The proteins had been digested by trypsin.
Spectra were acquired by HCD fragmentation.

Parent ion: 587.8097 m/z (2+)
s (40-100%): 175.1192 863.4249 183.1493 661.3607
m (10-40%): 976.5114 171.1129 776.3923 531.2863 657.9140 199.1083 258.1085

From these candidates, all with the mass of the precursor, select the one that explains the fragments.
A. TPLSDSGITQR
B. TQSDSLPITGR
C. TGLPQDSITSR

TPLSDSGITQR, listed as A. The counts of b and y ions that match are 6 for A, 1 for B and 1 for C.

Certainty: high
Marked peaks:
m/z 175.1192: y1
m/z 661.3607: y6
m/z 776.3923: y7
m/z 863.4249: y8
m/z 976.5114: y9
m/z 199.1083: b2
m/z 171.1129: a2